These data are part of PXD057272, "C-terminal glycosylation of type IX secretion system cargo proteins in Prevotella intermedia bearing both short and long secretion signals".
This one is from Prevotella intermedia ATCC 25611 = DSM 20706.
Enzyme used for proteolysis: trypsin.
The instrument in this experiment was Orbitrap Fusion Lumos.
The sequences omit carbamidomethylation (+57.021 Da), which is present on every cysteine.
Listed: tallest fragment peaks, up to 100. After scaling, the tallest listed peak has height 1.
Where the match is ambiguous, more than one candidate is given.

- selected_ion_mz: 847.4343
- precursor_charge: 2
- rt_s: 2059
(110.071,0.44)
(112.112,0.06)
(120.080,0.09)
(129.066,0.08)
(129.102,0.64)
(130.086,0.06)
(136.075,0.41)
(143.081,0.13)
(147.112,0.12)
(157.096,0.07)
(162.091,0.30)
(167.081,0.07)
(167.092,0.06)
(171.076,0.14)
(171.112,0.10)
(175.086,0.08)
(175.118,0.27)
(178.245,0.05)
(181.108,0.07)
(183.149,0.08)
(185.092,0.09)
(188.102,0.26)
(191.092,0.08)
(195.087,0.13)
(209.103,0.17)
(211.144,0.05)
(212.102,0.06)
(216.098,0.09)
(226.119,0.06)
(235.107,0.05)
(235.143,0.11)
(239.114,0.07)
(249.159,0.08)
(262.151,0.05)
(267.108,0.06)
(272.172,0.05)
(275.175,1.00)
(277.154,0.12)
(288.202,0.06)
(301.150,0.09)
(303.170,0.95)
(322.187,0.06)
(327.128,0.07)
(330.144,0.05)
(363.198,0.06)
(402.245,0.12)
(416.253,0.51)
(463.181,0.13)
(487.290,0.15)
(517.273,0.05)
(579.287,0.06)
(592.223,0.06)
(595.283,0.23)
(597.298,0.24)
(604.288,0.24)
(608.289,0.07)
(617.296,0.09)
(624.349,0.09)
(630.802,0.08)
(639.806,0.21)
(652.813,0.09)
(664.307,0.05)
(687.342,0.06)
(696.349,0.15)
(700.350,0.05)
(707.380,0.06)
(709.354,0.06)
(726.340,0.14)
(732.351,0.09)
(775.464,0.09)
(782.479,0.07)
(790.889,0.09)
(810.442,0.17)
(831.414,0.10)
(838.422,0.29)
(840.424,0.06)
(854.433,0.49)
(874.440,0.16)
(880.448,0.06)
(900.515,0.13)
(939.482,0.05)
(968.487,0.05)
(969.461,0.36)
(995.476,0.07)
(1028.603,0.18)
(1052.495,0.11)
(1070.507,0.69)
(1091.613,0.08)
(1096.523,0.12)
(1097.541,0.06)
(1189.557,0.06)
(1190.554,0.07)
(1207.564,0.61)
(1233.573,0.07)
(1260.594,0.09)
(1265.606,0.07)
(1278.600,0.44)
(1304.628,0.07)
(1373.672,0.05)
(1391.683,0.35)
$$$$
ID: (+26)-IYLAHTDKESFTSR (prob. 0.80)
Neutral mass: 1692.854 Da
Matched peaks: imm. H 110.071; a1+ 112.112; imm. F 120.080; imm. Y 136.075; y1+ 175.118; internal-AH-CO 181.108; internal-AH 209.103; internal-SF 235.107; internal-HT 239.114; internal-YL-CO 249.159; y2+ 262.151; a2+ 275.175; internal-YL 277.154; b2+ 303.170; internal-LAH 322.187; y3+ 363.198; b3+ 416.253; b4+ 487.290; y5-H2O+ 579.287; y10-H2O++ 595.283; y5+ 597.298; y10++ 604.288; b5+ 624.349; y11-H2O++ 630.802; y11++ 639.806; y12-H2O++ 687.342; y12++ 696.349; b6-H2O+ 707.380; y6+ 726.340; prec-H2O++ 838.422; b7+ 840.424; y7+ 854.433; y8+ 969.461; y9-H2O+ 1052.495; y9+ 1070.507; y10-H2O+ 1189.557; y10-H2O+ M+1 1190.554; y10+ 1207.564; y11-H2O+ 1260.594; y11+ 1278.600; y12-H2O+ 1373.672; y12+ 1391.683